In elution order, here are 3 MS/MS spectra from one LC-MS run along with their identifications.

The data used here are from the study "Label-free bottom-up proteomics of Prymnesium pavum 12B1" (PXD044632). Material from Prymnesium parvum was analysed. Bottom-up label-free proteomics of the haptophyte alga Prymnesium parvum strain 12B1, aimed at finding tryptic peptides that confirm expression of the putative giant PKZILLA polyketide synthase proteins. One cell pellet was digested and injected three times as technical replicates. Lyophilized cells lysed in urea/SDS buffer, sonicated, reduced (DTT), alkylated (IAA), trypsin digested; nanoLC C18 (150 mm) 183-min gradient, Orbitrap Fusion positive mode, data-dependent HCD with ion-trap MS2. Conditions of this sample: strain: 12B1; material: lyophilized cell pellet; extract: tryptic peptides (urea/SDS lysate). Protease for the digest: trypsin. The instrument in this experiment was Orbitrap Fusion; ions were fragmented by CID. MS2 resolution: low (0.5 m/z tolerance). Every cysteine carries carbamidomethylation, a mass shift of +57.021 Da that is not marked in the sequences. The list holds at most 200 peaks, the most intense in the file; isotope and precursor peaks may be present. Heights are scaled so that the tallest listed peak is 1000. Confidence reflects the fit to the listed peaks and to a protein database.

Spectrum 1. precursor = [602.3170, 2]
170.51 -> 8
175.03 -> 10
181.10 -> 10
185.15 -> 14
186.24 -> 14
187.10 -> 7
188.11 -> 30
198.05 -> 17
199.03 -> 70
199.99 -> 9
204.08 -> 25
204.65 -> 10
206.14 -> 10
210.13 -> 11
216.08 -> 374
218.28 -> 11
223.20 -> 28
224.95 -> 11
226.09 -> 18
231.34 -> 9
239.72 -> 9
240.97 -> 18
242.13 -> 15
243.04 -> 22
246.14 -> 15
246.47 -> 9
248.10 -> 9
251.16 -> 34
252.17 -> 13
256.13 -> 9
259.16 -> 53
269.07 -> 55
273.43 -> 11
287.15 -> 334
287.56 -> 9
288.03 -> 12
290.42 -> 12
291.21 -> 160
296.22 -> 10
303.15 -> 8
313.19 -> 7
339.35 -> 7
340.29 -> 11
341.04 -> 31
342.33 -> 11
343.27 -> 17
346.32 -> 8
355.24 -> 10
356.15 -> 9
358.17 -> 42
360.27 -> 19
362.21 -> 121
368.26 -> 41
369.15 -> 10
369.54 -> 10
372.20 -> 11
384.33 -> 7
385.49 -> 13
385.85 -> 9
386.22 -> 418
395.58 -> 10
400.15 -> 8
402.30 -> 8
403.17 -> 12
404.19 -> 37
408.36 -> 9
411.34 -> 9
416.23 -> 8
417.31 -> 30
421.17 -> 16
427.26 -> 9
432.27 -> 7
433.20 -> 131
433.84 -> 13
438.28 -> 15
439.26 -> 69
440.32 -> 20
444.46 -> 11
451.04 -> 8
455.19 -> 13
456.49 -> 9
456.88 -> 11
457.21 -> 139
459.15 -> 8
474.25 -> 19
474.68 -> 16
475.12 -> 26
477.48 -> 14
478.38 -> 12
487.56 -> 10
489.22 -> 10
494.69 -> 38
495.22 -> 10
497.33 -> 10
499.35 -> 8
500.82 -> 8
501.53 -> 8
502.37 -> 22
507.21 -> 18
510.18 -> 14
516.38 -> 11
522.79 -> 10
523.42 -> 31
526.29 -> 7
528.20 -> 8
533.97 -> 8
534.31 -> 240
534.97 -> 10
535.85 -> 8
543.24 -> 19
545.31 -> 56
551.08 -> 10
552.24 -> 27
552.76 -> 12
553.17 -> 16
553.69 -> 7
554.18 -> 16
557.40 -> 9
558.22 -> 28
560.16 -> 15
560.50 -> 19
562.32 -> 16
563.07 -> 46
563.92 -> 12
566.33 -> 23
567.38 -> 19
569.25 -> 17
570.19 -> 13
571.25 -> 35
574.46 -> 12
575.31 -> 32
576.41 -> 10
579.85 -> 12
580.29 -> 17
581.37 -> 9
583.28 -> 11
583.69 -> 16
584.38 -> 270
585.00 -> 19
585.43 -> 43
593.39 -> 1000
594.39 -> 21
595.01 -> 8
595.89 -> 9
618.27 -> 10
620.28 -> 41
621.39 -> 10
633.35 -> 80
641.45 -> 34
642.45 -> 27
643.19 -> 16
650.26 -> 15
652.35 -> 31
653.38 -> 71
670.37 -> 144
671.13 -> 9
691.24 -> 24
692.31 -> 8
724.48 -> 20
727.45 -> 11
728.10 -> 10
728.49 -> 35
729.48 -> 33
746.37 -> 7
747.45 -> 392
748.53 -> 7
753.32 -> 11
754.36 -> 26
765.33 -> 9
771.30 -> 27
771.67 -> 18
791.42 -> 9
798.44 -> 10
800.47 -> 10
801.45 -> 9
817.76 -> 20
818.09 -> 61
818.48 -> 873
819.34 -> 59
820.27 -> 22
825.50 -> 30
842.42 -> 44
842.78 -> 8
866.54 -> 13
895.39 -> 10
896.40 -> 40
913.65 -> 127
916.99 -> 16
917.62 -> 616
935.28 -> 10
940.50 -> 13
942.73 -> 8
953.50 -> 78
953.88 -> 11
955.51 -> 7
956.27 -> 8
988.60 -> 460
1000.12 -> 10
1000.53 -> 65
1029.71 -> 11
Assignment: NTAVANVTAASGK
Certainty: 99%
Interpreted peaks: a2 188.11; b2-NH3 199.03; y2 204.08; b2 216.08; a3 259.16; b3-H2O 269.07; b3 287.15; y3 291.21; a4 358.17; y4 362.21; b4-H2O 368.26; b4 386.22; y5 433.20; b5-H2O 439.26; b5 457.21; y6 534.31; y12++ 545.31; b6 571.25; parent-H2O++ 593.39; y7 633.35; b7-H2O 652.35; b7-NH3 653.38; b7 670.37; y8 747.45; y8 13C 748.53; b8-NH3 754.36; y9 818.48; y9 13C 819.34; b9-NH3 825.50; b9 842.42; b10-NH3 896.40; b10 913.65; y10 917.62; y11 988.60; b11 1000.53

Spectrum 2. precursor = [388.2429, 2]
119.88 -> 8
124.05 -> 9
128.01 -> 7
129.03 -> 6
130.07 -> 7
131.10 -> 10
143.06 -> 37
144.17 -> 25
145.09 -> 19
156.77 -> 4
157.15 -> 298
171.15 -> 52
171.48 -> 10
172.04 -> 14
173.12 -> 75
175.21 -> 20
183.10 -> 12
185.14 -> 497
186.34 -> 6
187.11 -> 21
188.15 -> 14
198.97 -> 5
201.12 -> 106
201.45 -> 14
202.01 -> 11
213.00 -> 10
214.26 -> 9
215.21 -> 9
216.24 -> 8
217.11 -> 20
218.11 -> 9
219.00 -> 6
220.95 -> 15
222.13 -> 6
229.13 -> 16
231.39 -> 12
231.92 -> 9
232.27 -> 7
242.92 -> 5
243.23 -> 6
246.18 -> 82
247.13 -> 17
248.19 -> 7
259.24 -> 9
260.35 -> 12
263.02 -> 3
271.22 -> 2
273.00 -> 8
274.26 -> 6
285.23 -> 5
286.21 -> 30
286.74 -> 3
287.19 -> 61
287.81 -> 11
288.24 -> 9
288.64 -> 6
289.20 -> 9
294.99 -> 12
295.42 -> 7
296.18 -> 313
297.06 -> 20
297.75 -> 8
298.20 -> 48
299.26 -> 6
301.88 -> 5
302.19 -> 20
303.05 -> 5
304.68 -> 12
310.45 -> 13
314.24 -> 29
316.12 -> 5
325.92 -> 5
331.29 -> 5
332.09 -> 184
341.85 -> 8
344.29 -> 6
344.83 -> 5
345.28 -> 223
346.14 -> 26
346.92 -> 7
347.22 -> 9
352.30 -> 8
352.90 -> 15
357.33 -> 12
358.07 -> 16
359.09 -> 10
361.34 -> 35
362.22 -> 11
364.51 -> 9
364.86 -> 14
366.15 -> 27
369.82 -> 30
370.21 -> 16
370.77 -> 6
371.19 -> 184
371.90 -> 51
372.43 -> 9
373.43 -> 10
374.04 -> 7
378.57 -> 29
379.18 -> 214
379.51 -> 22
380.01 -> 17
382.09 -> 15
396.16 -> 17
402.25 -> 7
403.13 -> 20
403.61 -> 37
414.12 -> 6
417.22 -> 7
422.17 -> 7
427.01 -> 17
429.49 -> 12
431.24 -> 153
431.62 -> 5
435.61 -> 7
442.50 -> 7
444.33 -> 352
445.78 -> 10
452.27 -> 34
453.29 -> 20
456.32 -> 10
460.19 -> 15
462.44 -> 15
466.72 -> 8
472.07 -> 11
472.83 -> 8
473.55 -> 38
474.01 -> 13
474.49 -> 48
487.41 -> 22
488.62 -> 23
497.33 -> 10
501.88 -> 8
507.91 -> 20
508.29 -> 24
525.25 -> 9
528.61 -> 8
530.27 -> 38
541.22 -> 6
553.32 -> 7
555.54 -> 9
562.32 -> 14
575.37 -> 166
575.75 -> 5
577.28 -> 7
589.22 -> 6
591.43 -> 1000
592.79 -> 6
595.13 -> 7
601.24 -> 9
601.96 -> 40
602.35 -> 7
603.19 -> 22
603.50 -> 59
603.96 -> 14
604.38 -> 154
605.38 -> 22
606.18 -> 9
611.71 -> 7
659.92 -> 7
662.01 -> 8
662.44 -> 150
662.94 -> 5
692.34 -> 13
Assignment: ALFVVAR
Certainty: 99%
Interpreted peaks: a2 or y1-H2O 157.15; b2 185.14; y2 246.18; y5++ 296.18; b3-H2O 314.24; b3 332.09; y3 345.28; parent-H2O++ 379.18; b4 431.24; y4 444.33; b5 530.27; y5 591.43

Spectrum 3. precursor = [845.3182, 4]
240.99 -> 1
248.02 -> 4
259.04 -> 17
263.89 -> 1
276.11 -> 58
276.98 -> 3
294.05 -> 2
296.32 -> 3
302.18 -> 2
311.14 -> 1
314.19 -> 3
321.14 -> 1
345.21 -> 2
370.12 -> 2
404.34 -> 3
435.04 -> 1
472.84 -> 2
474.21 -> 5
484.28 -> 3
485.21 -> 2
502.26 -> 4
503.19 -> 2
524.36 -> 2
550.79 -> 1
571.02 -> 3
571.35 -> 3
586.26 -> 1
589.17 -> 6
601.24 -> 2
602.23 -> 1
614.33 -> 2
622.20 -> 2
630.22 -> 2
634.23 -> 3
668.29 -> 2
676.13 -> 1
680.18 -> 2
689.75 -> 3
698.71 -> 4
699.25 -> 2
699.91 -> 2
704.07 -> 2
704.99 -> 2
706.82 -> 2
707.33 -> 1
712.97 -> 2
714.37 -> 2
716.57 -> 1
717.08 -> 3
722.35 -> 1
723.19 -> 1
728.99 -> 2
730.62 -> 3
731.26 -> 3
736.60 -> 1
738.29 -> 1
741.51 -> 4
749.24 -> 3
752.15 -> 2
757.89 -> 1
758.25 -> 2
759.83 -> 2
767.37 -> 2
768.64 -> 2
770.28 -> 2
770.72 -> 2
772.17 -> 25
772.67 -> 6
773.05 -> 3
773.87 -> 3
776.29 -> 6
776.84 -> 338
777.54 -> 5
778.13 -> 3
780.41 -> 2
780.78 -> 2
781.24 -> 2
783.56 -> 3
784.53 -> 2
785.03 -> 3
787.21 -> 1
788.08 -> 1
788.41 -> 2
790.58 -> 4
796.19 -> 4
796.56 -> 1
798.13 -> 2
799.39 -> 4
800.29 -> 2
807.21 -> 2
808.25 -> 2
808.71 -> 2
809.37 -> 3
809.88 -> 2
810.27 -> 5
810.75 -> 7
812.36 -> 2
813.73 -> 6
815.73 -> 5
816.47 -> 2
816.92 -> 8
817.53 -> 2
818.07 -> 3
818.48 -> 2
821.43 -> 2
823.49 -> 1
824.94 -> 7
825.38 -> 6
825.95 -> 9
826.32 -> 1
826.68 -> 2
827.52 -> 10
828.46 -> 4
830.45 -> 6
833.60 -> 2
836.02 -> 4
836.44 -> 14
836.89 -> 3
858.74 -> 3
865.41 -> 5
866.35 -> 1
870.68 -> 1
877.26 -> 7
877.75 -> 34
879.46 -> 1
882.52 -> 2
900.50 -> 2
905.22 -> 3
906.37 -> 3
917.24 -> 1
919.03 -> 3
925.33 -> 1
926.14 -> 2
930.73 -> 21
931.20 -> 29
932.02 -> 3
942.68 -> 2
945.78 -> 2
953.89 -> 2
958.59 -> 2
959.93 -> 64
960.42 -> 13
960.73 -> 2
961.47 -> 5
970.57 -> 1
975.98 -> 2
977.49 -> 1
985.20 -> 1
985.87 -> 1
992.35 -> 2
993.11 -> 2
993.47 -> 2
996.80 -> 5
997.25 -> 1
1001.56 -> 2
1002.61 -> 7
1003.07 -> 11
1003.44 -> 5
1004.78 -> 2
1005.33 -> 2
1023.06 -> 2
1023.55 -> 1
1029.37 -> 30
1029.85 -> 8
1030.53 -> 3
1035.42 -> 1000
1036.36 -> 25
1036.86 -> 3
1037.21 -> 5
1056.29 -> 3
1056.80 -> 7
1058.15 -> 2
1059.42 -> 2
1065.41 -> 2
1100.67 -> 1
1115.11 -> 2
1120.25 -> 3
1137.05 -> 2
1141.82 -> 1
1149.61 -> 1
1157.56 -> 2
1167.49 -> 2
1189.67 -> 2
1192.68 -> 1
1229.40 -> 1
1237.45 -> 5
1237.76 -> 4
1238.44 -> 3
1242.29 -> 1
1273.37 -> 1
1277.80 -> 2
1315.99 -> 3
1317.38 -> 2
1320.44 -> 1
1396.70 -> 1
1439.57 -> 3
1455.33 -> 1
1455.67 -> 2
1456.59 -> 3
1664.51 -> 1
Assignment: DCPESCGVCTTGCMDHDENCKGWAFQEK
Certainty: 90%
Interpreted peaks: y19+++ 772.17; y22+++ 877.75; y23+++ 930.73; y24+++ 959.93; y26+++ or b26+++ 1035.42